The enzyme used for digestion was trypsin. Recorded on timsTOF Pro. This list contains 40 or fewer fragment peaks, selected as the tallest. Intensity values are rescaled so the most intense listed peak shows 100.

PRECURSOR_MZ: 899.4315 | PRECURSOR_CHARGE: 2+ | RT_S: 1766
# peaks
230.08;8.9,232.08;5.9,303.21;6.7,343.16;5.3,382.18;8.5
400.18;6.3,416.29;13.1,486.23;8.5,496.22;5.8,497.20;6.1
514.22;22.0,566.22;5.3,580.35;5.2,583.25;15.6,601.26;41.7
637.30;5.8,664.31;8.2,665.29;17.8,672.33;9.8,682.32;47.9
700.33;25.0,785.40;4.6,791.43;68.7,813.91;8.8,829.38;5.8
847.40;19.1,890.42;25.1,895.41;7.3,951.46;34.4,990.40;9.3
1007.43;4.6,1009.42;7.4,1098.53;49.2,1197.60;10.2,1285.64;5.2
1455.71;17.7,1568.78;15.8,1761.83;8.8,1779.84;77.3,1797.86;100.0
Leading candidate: (+57.02)-DGLGNSVFC(+57.02)PDYLVGK (55%); D(+57.02)GLGNSVFC(+57.02)PDYLVGK (15%); another sequence or form (30%)
Fragment ions (top candidate): b2 230.08, y3 303.21, b3 343.16, b4-H2O 382.18, b4 400.18, y4 416.29, a5 486.23, b5-H2O 496.22, b5-NH3 497.20, b5 514.22, b6-H2O 583.25, b6 601.26, a7 672.33, b7-H2O 682.32, b7 700.33, y7 791.43, b8-H2O 829.38, b8 847.40, prec-H2O++ 890.42, y8 951.46, b9-NH3 990.40, b9 1007.43, y9 1098.53, y10 1197.60, y13 1455.71, y14 1568.78, prec 1797.86